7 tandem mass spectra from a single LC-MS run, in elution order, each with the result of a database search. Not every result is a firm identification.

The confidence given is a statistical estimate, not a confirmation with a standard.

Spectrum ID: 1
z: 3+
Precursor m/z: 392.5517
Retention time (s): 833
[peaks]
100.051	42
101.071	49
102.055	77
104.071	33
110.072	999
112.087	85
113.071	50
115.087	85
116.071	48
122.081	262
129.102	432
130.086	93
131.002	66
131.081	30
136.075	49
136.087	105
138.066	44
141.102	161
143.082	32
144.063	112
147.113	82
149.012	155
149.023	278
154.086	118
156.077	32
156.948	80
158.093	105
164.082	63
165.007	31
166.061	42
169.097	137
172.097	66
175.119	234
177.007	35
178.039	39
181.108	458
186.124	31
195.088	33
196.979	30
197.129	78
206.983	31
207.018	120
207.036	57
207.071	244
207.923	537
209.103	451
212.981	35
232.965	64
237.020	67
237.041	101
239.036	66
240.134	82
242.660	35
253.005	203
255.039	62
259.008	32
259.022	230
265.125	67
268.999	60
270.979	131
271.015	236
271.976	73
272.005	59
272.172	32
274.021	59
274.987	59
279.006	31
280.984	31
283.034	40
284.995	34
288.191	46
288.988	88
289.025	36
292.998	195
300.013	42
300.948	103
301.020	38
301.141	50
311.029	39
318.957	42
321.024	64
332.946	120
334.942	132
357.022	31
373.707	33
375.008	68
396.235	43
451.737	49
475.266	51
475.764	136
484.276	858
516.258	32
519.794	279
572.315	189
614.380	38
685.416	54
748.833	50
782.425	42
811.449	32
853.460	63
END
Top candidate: HAPAARPSGVGR
Reliability: 75%
Fragment ions: 175.119 y1; 475.266 y5; 572.315 y6; 484.276 y10^2; 519.794 y11^2; 209.103 b2; 158.093 y1-NH3; 782.425 y8-NH3; 853.460 y9-NH3; 475.764 y10-NH3^2; 181.108 a2; 240.134 int APA; 396.235 int PAAR; 110.072 immonium H; 112.087 immonium R-NH3

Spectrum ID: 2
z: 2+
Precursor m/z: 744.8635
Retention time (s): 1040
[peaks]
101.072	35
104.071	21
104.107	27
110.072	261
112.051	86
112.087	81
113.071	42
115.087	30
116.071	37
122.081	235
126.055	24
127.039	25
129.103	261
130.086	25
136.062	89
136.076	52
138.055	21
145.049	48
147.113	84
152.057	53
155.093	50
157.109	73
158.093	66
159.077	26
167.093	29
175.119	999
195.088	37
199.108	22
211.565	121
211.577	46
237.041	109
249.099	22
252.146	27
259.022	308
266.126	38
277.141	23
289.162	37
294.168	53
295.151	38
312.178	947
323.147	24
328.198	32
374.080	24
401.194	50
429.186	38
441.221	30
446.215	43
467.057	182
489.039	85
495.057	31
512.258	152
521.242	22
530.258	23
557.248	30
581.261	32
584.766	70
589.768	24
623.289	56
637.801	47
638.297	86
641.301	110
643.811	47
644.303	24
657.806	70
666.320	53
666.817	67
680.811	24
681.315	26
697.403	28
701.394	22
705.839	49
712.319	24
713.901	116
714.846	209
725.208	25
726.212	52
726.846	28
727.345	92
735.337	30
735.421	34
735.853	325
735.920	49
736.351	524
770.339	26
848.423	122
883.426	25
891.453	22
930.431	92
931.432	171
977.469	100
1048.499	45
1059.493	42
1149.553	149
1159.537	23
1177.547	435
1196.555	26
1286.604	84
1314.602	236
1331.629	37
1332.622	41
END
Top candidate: KAQQQIEEAEHR with a sodium ion in place of a proton (+21.982 Da) (unlocalised)
Reliability: 90%
Fragment ions: 175.119 y1; 312.178 y2; 441.221 y3; 512.258 y4; 641.301 y5; 581.261 y9^2; 680.811 y11^2; 328.198 b3; 697.403 b6; 848.423 b7; 977.469 b8; 1048.499 b9; 1177.547 b10; 1314.602 b11; 657.806 b11^2; 157.109 y1-H2O; 158.093 y1-NH3; 294.168 y2-H2O; 295.151 y2-NH3; 623.289 y5-H2O; 1159.537 b10-H2O; 1149.553 a10; 1286.604 a11; 735.853 parent-H2O^2; 736.351 parent-NH3^2; 101.072 immonium Q; 110.072 immonium H; 112.087 immonium R-NH3; 681.315 y11^2+i

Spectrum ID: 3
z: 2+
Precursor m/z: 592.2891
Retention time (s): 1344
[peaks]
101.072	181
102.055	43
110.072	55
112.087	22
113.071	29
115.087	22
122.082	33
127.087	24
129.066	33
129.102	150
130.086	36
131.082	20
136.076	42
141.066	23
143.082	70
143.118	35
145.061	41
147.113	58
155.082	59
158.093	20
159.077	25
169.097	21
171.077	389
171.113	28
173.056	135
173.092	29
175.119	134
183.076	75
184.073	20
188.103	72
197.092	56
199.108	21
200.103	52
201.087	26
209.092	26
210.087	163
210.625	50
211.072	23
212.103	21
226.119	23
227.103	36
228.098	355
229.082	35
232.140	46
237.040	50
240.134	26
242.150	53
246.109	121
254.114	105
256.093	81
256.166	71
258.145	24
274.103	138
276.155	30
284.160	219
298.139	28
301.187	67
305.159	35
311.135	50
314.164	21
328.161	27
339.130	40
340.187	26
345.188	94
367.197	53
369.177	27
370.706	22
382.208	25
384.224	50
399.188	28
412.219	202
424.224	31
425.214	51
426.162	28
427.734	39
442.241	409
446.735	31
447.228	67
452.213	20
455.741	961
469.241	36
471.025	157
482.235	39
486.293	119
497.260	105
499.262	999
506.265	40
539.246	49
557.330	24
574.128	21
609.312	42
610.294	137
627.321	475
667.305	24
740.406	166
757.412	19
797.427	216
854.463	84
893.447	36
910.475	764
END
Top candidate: DGTP[Oxidation]GLQGPP[Oxidation]GR
Reliability: 75%
Fragment ions: 175.119 y1; 232.140 y2; 345.188 y3; 442.241 y4; 499.262 y5; 627.321 y6; 314.164 y6^2; 740.406 y7; 370.706 y7^2; 797.427 y8; 910.475 y9; 455.741 y9^2; 506.265 y10^2; 173.056 b2; 274.103 b3; 158.093 y1-NH3; 328.161 y3-NH3; 425.214 y4-NH3; 482.235 y5-NH3; 610.294 y6-NH3; 893.447 y9-NH3; 447.228 y9-NH3^2; 497.260 y10-H2O^2; 256.093 b3-H2O; 426.162 b5-H2O; 539.246 b6-H2O; 667.305 b7-H2O; 145.061 a2; 246.109 a3; 127.087 int GP-CO; 131.082 int GT-CO; 141.066 int GT-H2O; 143.082 int P[Oxidation]G-CO; 143.118 int GL-CO; 155.082 int GP; 159.077 int GT; 171.077 int P[Oxidation]G; 171.113 int GL; 242.150 int LQ; 284.160 int P[Oxidation]GL; 412.219 int P[Oxidation]GLQ; 469.241 int P[Oxidation]GLQG; 101.072 immonium Q; 112.087 immonium R-NH3

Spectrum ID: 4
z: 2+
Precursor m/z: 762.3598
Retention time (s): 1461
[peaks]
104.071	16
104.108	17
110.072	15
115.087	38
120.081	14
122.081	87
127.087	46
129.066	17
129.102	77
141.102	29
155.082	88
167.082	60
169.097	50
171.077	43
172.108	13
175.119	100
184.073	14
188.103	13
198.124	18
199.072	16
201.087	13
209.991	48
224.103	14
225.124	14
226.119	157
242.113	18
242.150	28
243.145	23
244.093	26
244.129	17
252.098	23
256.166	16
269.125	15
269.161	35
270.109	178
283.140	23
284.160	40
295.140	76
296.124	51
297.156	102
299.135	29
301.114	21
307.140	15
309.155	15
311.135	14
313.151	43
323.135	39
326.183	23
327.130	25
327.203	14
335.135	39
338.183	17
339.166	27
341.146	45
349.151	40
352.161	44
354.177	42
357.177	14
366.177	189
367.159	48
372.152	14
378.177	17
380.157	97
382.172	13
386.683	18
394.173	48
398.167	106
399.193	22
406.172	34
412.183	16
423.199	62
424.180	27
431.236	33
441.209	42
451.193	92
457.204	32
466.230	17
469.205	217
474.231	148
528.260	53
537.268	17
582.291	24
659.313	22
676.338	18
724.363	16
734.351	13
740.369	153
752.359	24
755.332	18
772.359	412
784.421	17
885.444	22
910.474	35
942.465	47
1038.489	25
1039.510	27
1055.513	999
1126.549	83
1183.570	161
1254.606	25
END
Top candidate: DGPAGAP[Oxidation]GLP[Oxidation]GQP[Oxidation]GER
Reliability: 75%
Fragment ions: 175.119 y1; 474.231 y4; 659.313 y6; 772.359 y7; 885.444 y8; 942.465 y9; 1055.513 y10; 528.260 y10^2; 1126.549 y11; 1183.570 y12; 1254.606 y13; 676.338 y14^2; 270.109 b3; 341.146 b4; 398.167 b5; 469.205 b6; 752.359 b9; 457.204 y4-NH3; 755.332 y7-NH3; 1038.489 y10-NH3; 252.098 b3-H2O; 323.135 b4-H2O; 380.157 b5-H2O; 451.193 b6-H2O; 734.351 b9-H2O; 242.113 a3; 313.151 a4; 441.209 a6; 724.363 a9; 127.087 int GP-CO; 129.066 int AG; 141.102 int PA-CO; 155.082 int GP; 169.097 int PA; 171.077 int P[Oxidation]G; 226.119 int GPA; 283.140 int GPAG; 284.160 int P[Oxidation]GL; 297.156 int PAGA; 299.135 int P[Oxidation]GQ; 412.183 int P[Oxidation]GQP[Oxidation]; 582.291 int P[Oxidation]GLP[Oxidation]GQ

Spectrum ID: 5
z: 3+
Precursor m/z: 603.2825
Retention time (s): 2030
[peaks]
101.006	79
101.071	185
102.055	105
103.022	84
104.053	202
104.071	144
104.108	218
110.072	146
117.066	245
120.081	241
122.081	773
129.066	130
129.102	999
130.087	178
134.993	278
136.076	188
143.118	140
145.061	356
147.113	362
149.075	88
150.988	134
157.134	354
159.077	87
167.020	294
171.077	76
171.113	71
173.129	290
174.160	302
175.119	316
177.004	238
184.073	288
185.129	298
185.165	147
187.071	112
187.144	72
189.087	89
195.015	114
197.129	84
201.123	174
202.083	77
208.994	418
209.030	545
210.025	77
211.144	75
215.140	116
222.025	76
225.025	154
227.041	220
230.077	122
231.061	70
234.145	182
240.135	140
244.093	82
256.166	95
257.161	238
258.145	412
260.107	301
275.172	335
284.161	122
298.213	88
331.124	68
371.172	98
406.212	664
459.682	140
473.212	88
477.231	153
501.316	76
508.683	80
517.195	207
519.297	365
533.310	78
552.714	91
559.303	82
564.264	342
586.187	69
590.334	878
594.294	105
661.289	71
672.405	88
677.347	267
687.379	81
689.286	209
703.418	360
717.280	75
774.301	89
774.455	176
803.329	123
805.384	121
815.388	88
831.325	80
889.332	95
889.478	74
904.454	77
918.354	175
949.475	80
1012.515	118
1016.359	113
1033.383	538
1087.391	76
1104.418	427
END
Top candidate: SGGDRSENDDALAIMQK picked at isotope +1
Reliability: 99%
Fragment ions: 147.113 y1; 275.172 y2; 406.212 y3; 519.297 y4; 590.334 y5; 703.418 y6; 774.455 y7; 889.478 y8; 145.061 b2; 202.083 b3; 473.212 b5; 689.286 b7; 803.329 b8; 918.354 b9; 459.682 b9^2; 1033.383 b10; 517.195 b10^2; 1104.418 b11; 552.714 b11^2; 129.102 y1-H2O; 130.087 y1-NH3; 257.161 y2-H2O; 258.145 y2-NH3; 184.073 b3-H2O; 1016.359 b10-NH3; 508.683 b10-NH3^2; 1087.391 b11-NH3; 117.066 a2; 661.289 a7; 230.077 int GGD; 256.166 int ALA; 298.213 int LAI; 331.124 int SEN; 101.071 immonium Q; 102.055 immonium E; 104.053 immonium M

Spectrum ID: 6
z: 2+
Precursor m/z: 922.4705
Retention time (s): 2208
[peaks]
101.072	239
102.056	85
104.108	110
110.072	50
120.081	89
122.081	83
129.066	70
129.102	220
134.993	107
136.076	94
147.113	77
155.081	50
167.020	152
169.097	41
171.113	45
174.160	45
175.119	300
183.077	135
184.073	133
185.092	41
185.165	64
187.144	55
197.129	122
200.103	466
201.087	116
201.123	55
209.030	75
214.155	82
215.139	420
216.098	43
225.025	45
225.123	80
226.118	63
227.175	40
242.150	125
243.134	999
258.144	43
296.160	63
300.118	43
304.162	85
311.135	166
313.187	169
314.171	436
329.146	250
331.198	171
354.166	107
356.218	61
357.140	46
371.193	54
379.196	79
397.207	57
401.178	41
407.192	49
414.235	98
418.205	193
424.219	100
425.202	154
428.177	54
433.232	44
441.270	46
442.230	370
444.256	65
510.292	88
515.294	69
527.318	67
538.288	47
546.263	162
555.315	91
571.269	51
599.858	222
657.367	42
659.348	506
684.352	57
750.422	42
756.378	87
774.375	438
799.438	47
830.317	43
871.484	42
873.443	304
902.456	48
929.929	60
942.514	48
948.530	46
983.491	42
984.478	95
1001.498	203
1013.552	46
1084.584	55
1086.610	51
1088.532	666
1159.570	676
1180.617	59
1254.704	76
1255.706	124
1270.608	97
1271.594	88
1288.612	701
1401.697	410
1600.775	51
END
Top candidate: LEAQLEASQVDLQNER picked at isotope +1
Reliability: 99%
Fragment ions: 175.119 y1; 304.162 y2; 418.205 y3; 546.263 y4; 659.348 y5; 774.375 y6; 873.443 y7; 1001.498 y8; 1088.532 y9; 1159.570 y10; 1288.612 y11; 1401.697 y12; 243.134 b2; 314.171 b3; 442.230 b4; 555.315 b5; 684.352 b6; 401.178 y3-NH3; 983.491 y8-H2O; 984.478 y8-NH3; 1270.608 y11-H2O; 1271.594 y11-NH3; 225.123 b2-H2O; 296.160 b3-H2O; 424.219 b4-H2O; 425.202 b4-NH3; 538.288 b5-NH3; 215.139 a2; 414.235 a4; 527.318 a5; 183.077 int EA-H2O; 200.103 int AQ; 201.087 int EA; 214.155 int QL-CO; 216.098 int SQ; 242.150 int QL; 311.135 int EAQ-H2O; 313.187 int AQL; 329.146 int EAQ; 371.193 int QLE; 101.072 immonium Q; 102.056 immonium E

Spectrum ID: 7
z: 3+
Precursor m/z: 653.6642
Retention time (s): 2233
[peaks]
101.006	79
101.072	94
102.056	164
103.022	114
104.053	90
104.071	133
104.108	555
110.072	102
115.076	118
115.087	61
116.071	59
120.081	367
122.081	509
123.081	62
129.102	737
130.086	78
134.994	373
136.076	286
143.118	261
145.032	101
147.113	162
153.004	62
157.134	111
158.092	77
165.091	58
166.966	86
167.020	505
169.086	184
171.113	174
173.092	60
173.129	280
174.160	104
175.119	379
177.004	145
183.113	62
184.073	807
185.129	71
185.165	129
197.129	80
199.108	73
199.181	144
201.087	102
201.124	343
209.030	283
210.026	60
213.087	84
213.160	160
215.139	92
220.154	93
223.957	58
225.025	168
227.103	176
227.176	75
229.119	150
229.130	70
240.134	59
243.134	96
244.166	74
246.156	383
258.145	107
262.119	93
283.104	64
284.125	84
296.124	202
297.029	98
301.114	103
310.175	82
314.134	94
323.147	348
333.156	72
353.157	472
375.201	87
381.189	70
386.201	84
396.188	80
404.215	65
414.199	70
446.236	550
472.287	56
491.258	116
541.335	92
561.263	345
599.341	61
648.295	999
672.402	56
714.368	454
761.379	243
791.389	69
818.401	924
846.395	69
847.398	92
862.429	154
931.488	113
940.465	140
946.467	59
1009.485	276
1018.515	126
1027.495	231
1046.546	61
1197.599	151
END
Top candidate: KVLEEDPESLGLSDAEAR picked at isotope +1
Reliability: 50%
Other possibilities: KVLEEDPESIGLSDAEAR picked at isotope +1 (prob. 50%)
Leucine and isoleucine cannot be told apart here.
Fragment ions under the best match: 175.119 y1; 246.156 y2; 375.201 y3; 446.236 y4; 561.263 y5; 648.295 y6; 761.379 y7; 381.189 y7^2; 818.401 y8; 931.488 y9; 1018.515 y10; 599.341 b5; 714.368 b6; 940.465 b8; 1027.495 b9; 1197.599 b11; 158.092 y1-NH3; 229.130 y2-NH3; 1009.485 b9-H2O; 240.134 int SLG-H2O; 258.145 int SLG; 296.124 int PES-H2O; 314.134 int PES; 102.056 immonium E

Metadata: Sample organism: Macrostomum lignano. The sample: strain: DV1. The peptides come from proteins digested with trypsin. MS/MS on Q Exactive, fragmentation by HCD.